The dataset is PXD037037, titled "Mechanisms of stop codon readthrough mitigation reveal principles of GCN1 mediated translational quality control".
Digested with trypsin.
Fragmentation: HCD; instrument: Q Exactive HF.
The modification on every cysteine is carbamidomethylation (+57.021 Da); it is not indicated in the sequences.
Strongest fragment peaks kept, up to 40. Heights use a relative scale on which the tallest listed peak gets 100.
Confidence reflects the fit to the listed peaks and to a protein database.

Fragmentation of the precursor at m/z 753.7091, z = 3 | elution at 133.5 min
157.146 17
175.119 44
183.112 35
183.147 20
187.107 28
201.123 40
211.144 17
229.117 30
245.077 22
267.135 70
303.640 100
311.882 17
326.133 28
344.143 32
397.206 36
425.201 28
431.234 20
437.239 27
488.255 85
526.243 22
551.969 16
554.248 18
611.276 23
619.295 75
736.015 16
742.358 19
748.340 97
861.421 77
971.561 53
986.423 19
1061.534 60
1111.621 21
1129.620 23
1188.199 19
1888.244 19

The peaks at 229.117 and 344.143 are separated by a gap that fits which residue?
The residue matching the gap of 115.026 is aspartate (D), residue mass 115.027.

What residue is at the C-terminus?
That is arginine (R).

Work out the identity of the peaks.
- 175.119: y1
- 201.123: a2
- 229.117: b2
- 245.077: int(DE)
- 326.133: b3-H2O
- 344.143: b3
- 425.201: b4-H2O
- 431.234: y4
- 488.255: y5
- 554.248: b5-H2O
- 619.295: y6
- 742.358: b7
- 748.340: y7
- 861.421: y8
- 986.423: b9
- 1061.534: y10

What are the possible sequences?
EVDVEGLDEVLSLLEMGNAAR
How sure: confident, 99%